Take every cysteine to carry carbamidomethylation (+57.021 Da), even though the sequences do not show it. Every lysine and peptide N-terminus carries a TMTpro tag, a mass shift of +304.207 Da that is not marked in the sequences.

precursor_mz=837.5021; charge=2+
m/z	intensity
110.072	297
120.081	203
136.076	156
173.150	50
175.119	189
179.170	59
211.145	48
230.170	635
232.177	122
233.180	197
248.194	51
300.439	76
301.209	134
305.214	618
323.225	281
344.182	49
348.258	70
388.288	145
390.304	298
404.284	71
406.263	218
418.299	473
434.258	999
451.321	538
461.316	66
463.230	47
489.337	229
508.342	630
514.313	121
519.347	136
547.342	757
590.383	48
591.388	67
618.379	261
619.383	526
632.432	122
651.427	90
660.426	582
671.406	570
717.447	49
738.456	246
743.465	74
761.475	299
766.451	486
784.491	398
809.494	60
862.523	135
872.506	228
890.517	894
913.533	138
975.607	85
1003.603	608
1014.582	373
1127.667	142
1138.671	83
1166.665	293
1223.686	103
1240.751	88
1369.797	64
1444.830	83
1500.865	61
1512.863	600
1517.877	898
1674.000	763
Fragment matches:
* 451.321 = y1 +K
* 508.342 = y2 +G
* 671.406 = y3 +Y
* 784.491 = y4 +L
* 913.533 = y5 +E
* 1014.582 = y6 +T
* 1127.667 = y7 +L
* 1240.751 = y8 +L
* 434.258 = b1 +E
* 547.342 = b2 +L
* 660.426 = b3 +L
* 761.475 = b4 +T
* 890.517 = b5 +E
* 1003.603 = b6 +L
* 1166.665 = b7 +Y
* 1223.686 = b8 +G
* 743.465 = b4-H2O
* 872.506 = b5-H2O
* 406.263 = a1
* 519.347 = a2
* 632.432 = a3
* 862.523 = a5
* 975.607 = a6
* 1138.671 = a7
* 1674.000 = p
* 344.182 = int LTE
* 136.076 = immonium Y
* 305.214 = whole tag
Best candidate: ELLTELYGK, probability 0.99
Mods: only the fixed ones
Intensity explained: 58%
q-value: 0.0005
Species: Homo sapiens
Measured neutral mass: 1672.990 Da
Order not fixed by the main ion series: none

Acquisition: Species of origin: Homo sapiens. Peptides were produced with trypsin as the protease. Acquisition was done on Q Exactive HF-X. The peak lists were processed by MaxQuant, which moves fragments of known charge to their 1+ m/z.